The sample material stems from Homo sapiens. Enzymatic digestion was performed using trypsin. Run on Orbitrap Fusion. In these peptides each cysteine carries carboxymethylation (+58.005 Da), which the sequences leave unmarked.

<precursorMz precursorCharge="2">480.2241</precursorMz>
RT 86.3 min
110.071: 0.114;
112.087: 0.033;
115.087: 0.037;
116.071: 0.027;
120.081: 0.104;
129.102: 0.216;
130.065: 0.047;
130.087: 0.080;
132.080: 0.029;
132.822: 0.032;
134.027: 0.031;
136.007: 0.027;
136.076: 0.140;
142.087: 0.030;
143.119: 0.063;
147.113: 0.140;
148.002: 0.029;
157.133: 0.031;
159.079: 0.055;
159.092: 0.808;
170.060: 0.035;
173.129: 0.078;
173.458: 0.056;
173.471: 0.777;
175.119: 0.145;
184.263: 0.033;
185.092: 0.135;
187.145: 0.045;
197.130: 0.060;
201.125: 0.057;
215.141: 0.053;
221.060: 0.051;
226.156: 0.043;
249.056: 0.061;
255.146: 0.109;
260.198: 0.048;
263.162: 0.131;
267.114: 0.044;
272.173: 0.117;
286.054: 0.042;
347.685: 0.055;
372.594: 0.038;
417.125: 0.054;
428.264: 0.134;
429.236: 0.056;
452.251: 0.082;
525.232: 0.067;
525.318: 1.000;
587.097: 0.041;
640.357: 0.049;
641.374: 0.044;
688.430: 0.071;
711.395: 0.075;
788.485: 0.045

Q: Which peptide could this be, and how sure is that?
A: CSWPGVPR (confidence 0.99)

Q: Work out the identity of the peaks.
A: y5 at 525.318, W immonium at 159.092, y1 at 175.119, y4 at 428.264, y5++ at 263.162, y2 at 272.173, y2-NH3 at 255.146, y6 at 711.395, b2 at 249.056, int VP at 197.130, y6-NH3++ at 347.685, b3-H2O at 417.125, a2 at 221.060, R-NH3 immonium at 112.087, a1 at 134.027